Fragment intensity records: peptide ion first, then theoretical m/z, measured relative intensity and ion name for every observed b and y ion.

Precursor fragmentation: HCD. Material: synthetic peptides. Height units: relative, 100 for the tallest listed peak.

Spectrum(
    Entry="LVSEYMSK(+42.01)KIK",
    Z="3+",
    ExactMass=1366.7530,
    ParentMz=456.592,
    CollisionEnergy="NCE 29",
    data={147.11: (18.0, "y1+"), 213.16: (19.0, "b2+"), 260.20: (8.0, "y2+"), 323.22: (3.0, "y5++"), 388.29: (7.0, "y3+"), 388.74: (3.0, "y6++"), 470.27: (42.0, "y7++"), 534.79: (12.0, "y8++"), 558.40: (8.0, "y4+"), 578.31: (100.0, "y9++"), 627.84: (23.0, "y10++"), 645.43: (38.0, "y5+"), 776.47: (42.0, "y6+"), 939.53: (46.0, "y7+"), 1155.61: (7.0, "y9+")}
)

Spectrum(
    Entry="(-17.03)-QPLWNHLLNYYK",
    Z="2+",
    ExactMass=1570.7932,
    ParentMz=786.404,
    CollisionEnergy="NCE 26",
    data={147.11: (70.0, "y1+"), 209.09: (6.0, "b2+"), 310.18: (100.0, "y2+"), 473.24: (38.0, "y3+"), 475.76: (10.0, "y7++"), 493.27: (9.0, "b8++"), 508.26: (29.0, "b4+"), 532.78: (21.0, "y8++"), 550.29: (7.0, "b9++"), 587.28: (60.0, "y4+"), 622.30: (11.0, "b5+"), 625.82: (54.0, "y9++"), 631.82: (21.0, "b10++"), 682.36: (43.0, "y10++"), 700.37: (48.0, "y5+"), 759.36: (52.0, "b6+"), 813.45: (50.0, "y6+"), 872.44: (55.0, "b7+"), 950.51: (62.0, "y7+"), 985.53: (58.0, "b8+"), 1064.55: (69.0, "y8+"), 1099.57: (78.0, "b9+"), 1250.63: (9.0, "y9+"), 1262.63: (88.0, "b10+"), 1363.72: (5.0, "y10+"), 1425.69: (37.0, "b11+")}
)

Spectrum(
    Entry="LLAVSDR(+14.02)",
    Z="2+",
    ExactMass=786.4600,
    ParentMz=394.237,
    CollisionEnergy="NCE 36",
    data={189.13: (69.0, "y1+"), 227.18: (26.0, "b2+"), 298.21: (4.0, "b3+"), 304.16: (5.0, "y2+"), 391.19: (24.0, "y3+"), 490.26: (29.0, "y4+"), 561.30: (100.0, "y5+"), 674.38: (19.0, "y6+")}
)

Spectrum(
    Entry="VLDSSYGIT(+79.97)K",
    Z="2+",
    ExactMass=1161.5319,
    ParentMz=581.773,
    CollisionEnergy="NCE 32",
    data={147.11: (14.0, "y1+"), 213.16: (45.0, "b2+"), 328.13: (10.0, "y2+"), 328.19: (14.0, "b3+"), 498.23: (18.0, "y4+"), 502.25: (3.0, "b5+"), 661.30: (16.0, "y5+"), 748.33: (13.0, "y6+"), 835.36: (38.0, "y7+"), 950.39: (100.0, "y8+"), 1063.47: (27.0, "y9+")}
)

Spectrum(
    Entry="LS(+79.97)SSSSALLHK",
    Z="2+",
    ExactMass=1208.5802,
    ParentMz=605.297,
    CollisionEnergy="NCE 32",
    data={147.11: (37.0, "y1+"), 281.09: (14.0, "b2+"), 284.17: (100.0, "y2+"), 378.22: (15.0, "y7++"), 397.26: (48.0, "y3+"), 421.74: (11.0, "y8++"), 510.34: (30.0, "y4+"), 581.38: (36.0, "y5+"), 668.41: (51.0, "y6+"), 755.44: (62.0, "y7+"), 842.47: (56.0, "y8+"), 929.51: (33.0, "y9+"), 1096.50: (12.0, "y10+")}
)

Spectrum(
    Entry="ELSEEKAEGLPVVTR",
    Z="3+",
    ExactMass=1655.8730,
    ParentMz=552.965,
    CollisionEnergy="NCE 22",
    data={243.13: (6.0, "b2+"), 286.18: (100.0, "y5++"), 342.72: (1.0, "y6++"), 375.24: (7.0, "y3+"), 474.30: (5.0, "y4+"), 487.23: (1.0, "b9++"), 543.77: (4.0, "b10++"), 571.36: (70.0, "y5+"), 599.84: (3.0, "y11++"), 664.36: (3.0, "y12++"), 707.88: (33.0, "y13++"), 741.46: (2.0, "y7+"), 973.45: (4.0, "b9+"), 1086.53: (6.0, "b10+")}
)

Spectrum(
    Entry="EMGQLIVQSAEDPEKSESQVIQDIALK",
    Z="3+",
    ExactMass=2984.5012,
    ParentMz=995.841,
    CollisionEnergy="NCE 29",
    data={147.11: (13.0, "y1+"), 260.20: (21.0, "y2+"), 261.09: (14.0, "b2+"), 331.23: (34.0, "y3+"), 444.32: (31.0, "y4+"), 446.17: (23.0, "b4+"), 559.25: (34.0, "b5+"), 559.34: (16.0, "y5+"), 672.34: (19.0, "b6+"), 687.40: (26.0, "y6+"), 729.91: (12.0, "y13++"), 771.41: (6.0, "b7+"), 800.49: (30.0, "y7+"), 842.96: (50.0, "y15++"), 899.56: (14.0, "y8+"), 900.47: (13.0, "y16++"), 936.44: (4.0, "b17++"), 964.99: (9.0, "y17++"), 986.50: (3.0, "b9+"), 1000.51: (11.0, "y18++"), 1027.61: (5.0, "y9+"), 1044.03: (43.0, "y19++"), 1057.53: (2.0, "b10+"), 1108.06: (31.0, "y20++"), 1114.65: (16.0, "y10+"), 1157.59: (100.0, "y21++"), 1214.13: (52.0, "y22++"), 1243.69: (10.0, "y11+"), 1270.68: (30.0, "y23++"), 1330.72: (21.0, "y12+"), 1334.71: (2.0, "y24++"), 1363.22: (13.0, "y25++"), 1458.82: (6.0, "y13+"), 1684.91: (21.0, "y15+"), 1799.94: (2.0, "y16+")}
)

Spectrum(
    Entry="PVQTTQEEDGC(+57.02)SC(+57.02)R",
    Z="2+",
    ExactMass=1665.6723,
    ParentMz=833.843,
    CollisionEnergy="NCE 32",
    data={175.12: (9.0, "y1+"), 197.13: (53.0, "b2+"), 325.19: (79.0, "b3+"), 335.15: (7.0, "y2+"), 422.18: (16.0, "y3+"), 426.23: (17.0, "b4+"), 527.28: (5.0, "b5+"), 570.71: (2.0, "y9++"), 582.21: (8.0, "y4+"), 621.23: (2.0, "y10++"), 639.23: (95.0, "y5+"), 655.34: (5.0, "b6+"), 735.78: (6.0, "y12++"), 754.26: (41.0, "y6+"), 784.38: (4.0, "b7+"), 883.30: (52.0, "y7+"), 913.43: (2.0, "b8+"), 1012.35: (68.0, "y8+"), 1028.45: (3.0, "b9+"), 1140.40: (53.0, "y9+"), 1241.45: (76.0, "y10+"), 1342.50: (100.0, "y11+"), 1470.56: (44.0, "y12+"), 1569.63: (9.0, "y13+")}
)

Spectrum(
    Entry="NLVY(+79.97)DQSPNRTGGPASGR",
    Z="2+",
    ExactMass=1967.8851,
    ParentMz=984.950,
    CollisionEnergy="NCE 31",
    data={175.12: (7.0, "y1+"), 228.13: (10.0, "b2+"), 232.14: (2.0, "y2+"), 319.17: (4.0, "y3+"), 487.26: (8.0, "y5+"), 535.28: (11.0, "y11++"), 544.28: (6.0, "y6+"), 578.79: (12.0, "y12++"), 601.31: (9.0, "y7+"), 642.82: (100.0, "y13++"), 700.34: (11.0, "y14++"), 702.35: (7.0, "y8+"), 813.32: (3.0, "b6+"), 821.85: (10.0, "y15++"), 871.39: (11.0, "y16++"), 900.35: (3.0, "b7+"), 927.93: (13.0, "y17++"), 1069.55: (7.0, "y11+"), 1267.55: (2.0, "b10+"), 1482.64: (2.0, "b13+")}
)